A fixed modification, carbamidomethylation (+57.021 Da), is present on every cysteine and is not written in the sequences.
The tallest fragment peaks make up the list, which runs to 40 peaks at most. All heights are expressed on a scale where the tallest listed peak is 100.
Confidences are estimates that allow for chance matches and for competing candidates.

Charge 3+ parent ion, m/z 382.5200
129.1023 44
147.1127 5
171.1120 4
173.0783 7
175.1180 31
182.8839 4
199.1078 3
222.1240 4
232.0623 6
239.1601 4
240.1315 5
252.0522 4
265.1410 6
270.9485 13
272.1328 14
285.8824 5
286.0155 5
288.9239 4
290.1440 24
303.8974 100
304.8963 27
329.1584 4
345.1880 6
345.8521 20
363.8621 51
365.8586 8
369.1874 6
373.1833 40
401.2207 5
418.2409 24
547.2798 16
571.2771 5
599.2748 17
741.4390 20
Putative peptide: DRTPEEKDR
Match confidence: 90%
Modifications: none | Calculated monoisotopic mass: 1144.5473 Da | Precursor error: -7.9 ppm | Share of listed intensity explained: 34% | Backbone bonds with an ion: 6 of 8 | Observed mass: 1144.538 Da | Stretches of unproven order: D1-R2, P4-E5
Identified fragments: 175.1180 y1 +R; 290.1440 y2 +D; 418.2409 y3 +K; 547.2798 y4 +E; 272.1328 b2 +DR; 373.1833 b3 +T; 599.2748 b5 +PE; 265.1410 y4-H2O^2; 345.1880 a3; 571.2771 a5

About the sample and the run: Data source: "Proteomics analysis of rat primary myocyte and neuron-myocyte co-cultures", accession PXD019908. The sample was taken from Rattus norvegicus. Proteins were cut into peptides with trypsin. Data were collected on Q Exactive.